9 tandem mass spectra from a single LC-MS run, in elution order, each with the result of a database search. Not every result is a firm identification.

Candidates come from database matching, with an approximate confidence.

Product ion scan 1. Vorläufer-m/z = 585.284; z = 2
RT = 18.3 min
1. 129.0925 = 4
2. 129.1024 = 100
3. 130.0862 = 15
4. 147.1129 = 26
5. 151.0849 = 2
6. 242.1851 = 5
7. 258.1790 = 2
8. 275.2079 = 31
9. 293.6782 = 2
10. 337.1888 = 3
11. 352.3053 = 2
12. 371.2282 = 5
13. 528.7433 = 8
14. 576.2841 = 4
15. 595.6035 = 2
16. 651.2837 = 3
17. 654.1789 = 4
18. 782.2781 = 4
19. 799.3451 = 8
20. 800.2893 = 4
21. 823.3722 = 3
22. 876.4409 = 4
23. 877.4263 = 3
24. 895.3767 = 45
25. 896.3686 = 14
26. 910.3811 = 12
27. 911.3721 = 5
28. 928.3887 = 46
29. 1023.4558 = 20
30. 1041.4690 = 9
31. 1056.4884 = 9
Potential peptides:
1. LKEEEEDKK with a sodium ion in place of a proton (+21.982 Da) (unlocalised) (strong)
Protein match: Calreticulin (Calr, P18418)
Location: 367-375
Ions assigned: 147.1129 -> y1 | 275.2079 -> y2 | 799.3451 -> y6 | 928.3887 -> y7 | 1056.4884 -> y8 | 528.7433 -> y8^2+ | 242.1851 -> b2 | 371.2282 -> b3 | 651.2837 -> b5 | 895.3767 -> b7 | 1023.4558 -> b8 | 129.1024 -> y1-H2O | 130.0862 -> y1-NH3 | 258.1790 -> y2-NH3 | 910.3811 -> y7-H2O | 911.3721 -> y7-NH3 | 576.2841 -> precursor-H2O^2+

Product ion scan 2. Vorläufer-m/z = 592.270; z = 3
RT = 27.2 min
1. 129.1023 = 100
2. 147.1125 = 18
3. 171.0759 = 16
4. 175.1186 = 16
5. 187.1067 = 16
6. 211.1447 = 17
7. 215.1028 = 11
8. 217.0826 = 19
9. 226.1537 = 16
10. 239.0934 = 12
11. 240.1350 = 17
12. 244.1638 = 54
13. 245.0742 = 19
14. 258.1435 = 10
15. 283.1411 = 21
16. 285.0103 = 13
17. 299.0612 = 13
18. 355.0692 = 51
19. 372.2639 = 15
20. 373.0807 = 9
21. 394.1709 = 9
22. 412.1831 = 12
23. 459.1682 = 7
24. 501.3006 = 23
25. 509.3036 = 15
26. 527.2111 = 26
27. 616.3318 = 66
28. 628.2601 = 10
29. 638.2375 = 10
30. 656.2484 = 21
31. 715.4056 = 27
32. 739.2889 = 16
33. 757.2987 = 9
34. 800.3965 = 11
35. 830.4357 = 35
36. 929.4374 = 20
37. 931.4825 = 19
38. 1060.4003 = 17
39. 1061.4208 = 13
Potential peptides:
1. D(-18.01)GKEDETSTDVDEKPK (moderate)
2. DGKED(-18.01)ETSTDVDEKPK (very weak)
Protein match: Monocarboxylate transporter 1 (Slc16a1, P53987)
Location: 453-468
Ions assigned, taking the likeliest candidate: 147.1125 -> y1 | 244.1638 -> y2 | 372.2639 -> y3 | 501.3006 -> y4 | 616.3318 -> y5 | 715.4056 -> y6 | 830.4357 -> y7 | 931.4825 -> y8 | 283.1411 -> b3 | 412.1831 -> b4 | 527.2111 -> b5 | 656.2484 -> b6 | 757.2987 -> b7 | 1060.4003 -> b10 | 129.1023 -> y1-H2O | 226.1537 -> y2-H2O | 394.1709 -> b4-H2O | 638.2375 -> b6-H2O | 739.2889 -> b7-H2O | 628.2601 -> a6 | 187.1067 -> internal-DV-CO | 215.1028 -> internal-DV | 217.0826 -> internal-TD | 240.1350 -> internal-KE-H2O | 258.1435 -> internal-KE

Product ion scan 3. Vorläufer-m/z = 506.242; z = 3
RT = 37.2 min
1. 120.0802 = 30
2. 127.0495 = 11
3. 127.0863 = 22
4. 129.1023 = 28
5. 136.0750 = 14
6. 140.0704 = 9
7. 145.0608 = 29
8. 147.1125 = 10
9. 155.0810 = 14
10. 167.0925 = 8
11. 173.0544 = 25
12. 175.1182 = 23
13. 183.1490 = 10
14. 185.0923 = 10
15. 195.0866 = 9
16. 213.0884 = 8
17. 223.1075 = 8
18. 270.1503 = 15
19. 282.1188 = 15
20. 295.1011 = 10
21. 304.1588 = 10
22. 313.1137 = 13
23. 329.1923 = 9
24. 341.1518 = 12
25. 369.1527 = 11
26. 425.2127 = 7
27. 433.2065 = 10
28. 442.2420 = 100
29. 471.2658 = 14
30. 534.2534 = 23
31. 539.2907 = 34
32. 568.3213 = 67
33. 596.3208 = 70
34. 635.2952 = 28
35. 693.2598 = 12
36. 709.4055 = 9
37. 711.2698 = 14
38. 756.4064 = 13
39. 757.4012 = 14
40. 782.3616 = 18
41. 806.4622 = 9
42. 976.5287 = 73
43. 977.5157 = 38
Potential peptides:
1. DGSSGHP(+15.99)GPIGPP(+15.99)GPR (moderate)
Ions assigned: 175.1182 -> y1 | 329.1923 -> y3 | 442.2420 -> y4 | 539.2907 -> y5 | 270.1503 -> y5^2+ | 596.3208 -> y6 | 709.4055 -> y7 | 806.4622 -> y8 | 976.5287 -> y10 | 173.0544 -> b2 | 711.2698 -> b8 | 425.2127 -> y4-NH3 | 693.2598 -> b8-H2O | 145.0608 -> a2 | 127.0863 -> internal-GP-CO | 155.0810 -> internal-GP | 167.0925 -> internal-GH-CO | 195.0866 -> internal-GH | 282.1188 -> internal-SGH | 369.1527 -> internal-SSGH

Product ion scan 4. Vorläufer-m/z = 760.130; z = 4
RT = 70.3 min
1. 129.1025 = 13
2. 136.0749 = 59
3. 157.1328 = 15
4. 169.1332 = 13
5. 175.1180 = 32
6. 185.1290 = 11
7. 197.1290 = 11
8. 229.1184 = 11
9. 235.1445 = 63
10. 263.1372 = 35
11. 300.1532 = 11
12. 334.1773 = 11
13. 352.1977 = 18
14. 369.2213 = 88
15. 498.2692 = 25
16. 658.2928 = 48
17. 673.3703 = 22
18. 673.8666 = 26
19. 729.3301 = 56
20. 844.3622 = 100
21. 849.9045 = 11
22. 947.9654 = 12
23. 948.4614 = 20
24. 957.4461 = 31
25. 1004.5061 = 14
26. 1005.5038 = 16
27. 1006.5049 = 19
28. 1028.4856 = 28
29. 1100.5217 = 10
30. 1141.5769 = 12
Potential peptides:
1. VYAENAAGIGKPSHSSEPVLAIDAC(+57.02)EPPR via the M+2 peak (strong)
Modified residues: carbamidomethylation on C25
Formula: C131H207N37O44S
Protein match: Titin (Ttn, A0A8I5ZUN3)
Location: 27069-27097
Ions assigned: 175.1180 -> y1 | 369.2213 -> y3 | 498.2692 -> y4 | 658.2928 -> y5 | 729.3301 -> y6 | 844.3622 -> y7 | 957.4461 -> y8 | 1028.4856 -> y9 | 1141.5769 -> y10 | 263.1372 -> b2 | 334.1773 -> b3 | 849.9045 -> b17^2+ | 947.9654 -> b19^2+ | 1004.5061 -> b20^2+ | 352.1977 -> y3-NH3 | 235.1445 -> a2 | 157.1328 -> internal-LA-CO | 169.1332 -> internal-PV-CO | 185.1290 -> internal-LA | 197.1290 -> internal-PV | 229.1184 -> internal-ID | 300.1532 -> internal-AID | 136.0749 -> Y immonium | 948.4614 -> b19^2+ iso1

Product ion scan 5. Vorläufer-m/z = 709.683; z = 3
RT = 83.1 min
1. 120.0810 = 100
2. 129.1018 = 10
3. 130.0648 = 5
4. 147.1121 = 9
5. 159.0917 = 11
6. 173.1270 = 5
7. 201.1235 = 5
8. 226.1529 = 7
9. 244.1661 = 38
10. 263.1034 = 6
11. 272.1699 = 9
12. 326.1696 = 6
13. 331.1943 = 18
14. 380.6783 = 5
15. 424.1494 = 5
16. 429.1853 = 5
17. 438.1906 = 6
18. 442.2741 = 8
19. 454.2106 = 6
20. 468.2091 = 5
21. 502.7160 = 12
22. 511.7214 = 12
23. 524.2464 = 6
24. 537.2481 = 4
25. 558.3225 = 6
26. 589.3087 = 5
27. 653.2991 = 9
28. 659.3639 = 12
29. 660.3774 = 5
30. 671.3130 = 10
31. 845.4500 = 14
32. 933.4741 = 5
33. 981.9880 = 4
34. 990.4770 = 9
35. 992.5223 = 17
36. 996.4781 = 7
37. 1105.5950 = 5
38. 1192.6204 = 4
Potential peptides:
1. FN(+0.98)GGGHINHSIFWTNLSPK (strong)
Modified residues: deamidation on N2
Formula: C98H139N27O27
Protein match: Superoxide dismutase [Mn], mitochondrial (Sod2, P07895)
Location: 90-108
Ions assigned: 147.1121 -> y1 | 244.1661 -> y2 | 331.1943 -> y3 | 558.3225 -> y5 | 659.3639 -> y6 | 845.4500 -> y7 | 992.5223 -> y8 | 1105.5950 -> y9 | 1192.6204 -> y10 | 990.4770 -> y18^2+ | 263.1034 -> b2 | 468.2091 -> b9^2+ | 511.7214 -> b10^2+ | 129.1018 -> y1-H2O | 226.1529 -> y2-H2O | 981.9880 -> y18-NH3^2+ | 502.7160 -> b10-H2O^2+ | 173.1270 -> internal-SI-CO | 201.1235 -> internal-SI | 120.0810 -> F immonium | 159.0917 -> W immonium

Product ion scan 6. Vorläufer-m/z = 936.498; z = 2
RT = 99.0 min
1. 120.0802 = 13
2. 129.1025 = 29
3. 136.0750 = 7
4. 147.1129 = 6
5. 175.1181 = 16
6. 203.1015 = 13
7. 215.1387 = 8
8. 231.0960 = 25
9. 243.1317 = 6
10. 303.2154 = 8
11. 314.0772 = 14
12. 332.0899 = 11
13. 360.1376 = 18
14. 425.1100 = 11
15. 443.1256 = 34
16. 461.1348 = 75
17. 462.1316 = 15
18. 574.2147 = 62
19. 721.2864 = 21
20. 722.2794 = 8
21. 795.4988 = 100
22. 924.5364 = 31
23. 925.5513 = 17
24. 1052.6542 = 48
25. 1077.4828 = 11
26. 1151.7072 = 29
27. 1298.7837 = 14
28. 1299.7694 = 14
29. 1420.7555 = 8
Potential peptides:
1. C(+39.99)STELFVKEPPVLITR (moderate)
Ions assigned: 175.1181 -> y1 | 795.4988 -> y7 | 924.5364 -> y8 | 1052.6542 -> y9 | 1151.7072 -> y10 | 1298.7837 -> y11 | 332.0899 -> b3 | 461.1348 -> b4 | 574.2147 -> b5 | 721.2864 -> b6 | 1077.4828 -> b9 | 314.0772 -> b3-H2O | 443.1256 -> b4-H2O | 203.1015 -> internal-TE-CO | 215.1387 -> internal-IT | 231.0960 -> internal-TE | 243.1317 -> internal-EL | 120.0802 -> F immonium

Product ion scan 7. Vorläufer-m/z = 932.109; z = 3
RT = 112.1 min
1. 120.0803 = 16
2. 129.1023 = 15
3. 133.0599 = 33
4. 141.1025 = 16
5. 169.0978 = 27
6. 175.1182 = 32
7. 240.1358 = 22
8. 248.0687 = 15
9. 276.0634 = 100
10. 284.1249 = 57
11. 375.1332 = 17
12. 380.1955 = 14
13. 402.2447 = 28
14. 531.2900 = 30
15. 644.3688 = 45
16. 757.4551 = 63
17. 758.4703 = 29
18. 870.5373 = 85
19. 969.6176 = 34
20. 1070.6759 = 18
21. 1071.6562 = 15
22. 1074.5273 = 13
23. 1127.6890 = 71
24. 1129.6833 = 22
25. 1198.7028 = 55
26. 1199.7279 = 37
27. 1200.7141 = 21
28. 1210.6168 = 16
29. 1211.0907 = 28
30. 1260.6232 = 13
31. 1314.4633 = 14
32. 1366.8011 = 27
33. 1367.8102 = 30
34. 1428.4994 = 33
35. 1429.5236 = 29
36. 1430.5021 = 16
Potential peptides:
1. DC(+57.02)VGSEVENAC(+57.02)ANPAAGTVILLENLR with a sodium ion in place of a proton (+21.982 Da) (unlocalised) (strong)
Protein match: Phosphoglycerate kinase 1 (Pgk1, P16617)
Location: 98-123
Ions assigned: 175.1182 -> y1 | 402.2447 -> y3 | 531.2900 -> y4 | 644.3688 -> y5 | 757.4551 -> y6 | 870.5373 -> y7 | 969.6176 -> y8 | 1127.6890 -> y10 | 1198.7028 -> y11 | 1366.8011 -> y13 | 276.0634 -> b2 | 375.1332 -> b3 | 1314.4633 -> b12 | 1428.4994 -> b13 | 248.0687 -> a2 | 141.1025 -> internal-PA-CO | 169.0978 -> internal-PA | 240.1358 -> internal-PAA | 1367.8102 -> y13 iso1

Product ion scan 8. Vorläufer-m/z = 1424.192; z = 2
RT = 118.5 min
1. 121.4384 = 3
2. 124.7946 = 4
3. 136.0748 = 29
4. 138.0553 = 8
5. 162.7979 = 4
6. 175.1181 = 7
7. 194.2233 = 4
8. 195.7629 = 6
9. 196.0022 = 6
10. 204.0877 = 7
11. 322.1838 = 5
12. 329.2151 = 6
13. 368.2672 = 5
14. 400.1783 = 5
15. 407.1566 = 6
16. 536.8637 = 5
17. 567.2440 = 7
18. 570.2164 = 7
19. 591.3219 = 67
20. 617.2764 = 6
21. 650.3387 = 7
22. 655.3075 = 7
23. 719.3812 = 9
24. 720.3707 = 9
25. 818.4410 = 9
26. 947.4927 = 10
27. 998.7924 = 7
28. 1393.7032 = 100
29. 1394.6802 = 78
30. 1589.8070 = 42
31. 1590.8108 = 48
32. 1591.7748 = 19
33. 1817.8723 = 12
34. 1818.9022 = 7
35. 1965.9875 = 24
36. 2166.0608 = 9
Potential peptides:
1. AYYN(+0.98)GISLFNNPVPYWEVQPATFR (moderate)
2. AYYNGISLFNN(+0.98)PVPYWEVQPATFR (very weak)
Ions assigned, taking the likeliest candidate: 175.1181 -> y1 | 322.1838 -> y2 | 591.3219 -> y5 | 719.3812 -> y6 | 818.4410 -> y7 | 947.4927 -> y8 | 1393.7032 -> y11 | 1589.8070 -> y13 | 1817.8723 -> y15 | 570.2164 -> b5 | 136.0748 -> Y immonium | 1590.8108 -> y13 iso1

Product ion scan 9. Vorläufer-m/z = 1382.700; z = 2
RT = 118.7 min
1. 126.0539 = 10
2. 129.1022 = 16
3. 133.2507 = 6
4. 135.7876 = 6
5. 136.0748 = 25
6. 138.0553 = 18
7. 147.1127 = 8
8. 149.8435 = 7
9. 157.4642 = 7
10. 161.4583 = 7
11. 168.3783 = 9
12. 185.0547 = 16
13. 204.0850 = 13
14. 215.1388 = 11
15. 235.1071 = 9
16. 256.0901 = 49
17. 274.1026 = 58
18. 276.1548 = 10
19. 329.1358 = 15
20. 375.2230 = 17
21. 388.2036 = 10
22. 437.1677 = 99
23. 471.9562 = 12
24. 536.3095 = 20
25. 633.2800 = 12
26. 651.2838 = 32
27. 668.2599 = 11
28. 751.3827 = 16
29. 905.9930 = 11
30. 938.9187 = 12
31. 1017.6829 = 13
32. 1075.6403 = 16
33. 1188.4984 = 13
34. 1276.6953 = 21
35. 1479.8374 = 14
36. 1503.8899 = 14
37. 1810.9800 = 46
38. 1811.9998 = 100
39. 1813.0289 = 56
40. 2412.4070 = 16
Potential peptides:
1. DSAYITWDPPIIDGGSPIINYVVEK via the M+2 peak (strong)
2. DSAYITWDPPIIDGGSPIIN(+0.98)YVVEK via the M+1 peak (very weak)
Modified residues: none
Formula: C128H192N28O40
Ions assigned, taking the likeliest candidate: 147.1127 -> y1 | 276.1548 -> y2 | 375.2230 -> y3 | 1810.9800 -> y17 | 905.9930 -> y17^2+ | 274.1026 -> b3 | 437.1677 -> b4 | 129.1022 -> y1-H2O | 185.0547 -> b2-H2O | 256.0901 -> b3-H2O | 633.2800 -> b6-H2O | 215.1388 -> internal-IT | 235.1071 -> internal-AY | 536.3095 -> internal-PPIID | 136.0748 -> Y immonium

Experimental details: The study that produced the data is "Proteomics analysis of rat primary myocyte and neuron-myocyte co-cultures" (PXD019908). Taxon: Rattus norvegicus. The study asks how sympathetic neurons affect cardiomyocyte network dynamics and conduction, using neonatal rat cardiomyocyte monocultures and sympathetic stellate neuron–cardiomyocyte co-cultures. Label-free proteomics compared co-cultures with myocyte monocultures. Only the co-culture runs are in this set. Proteins were cut into peptides with trypsin. Instrument: Q Exactive.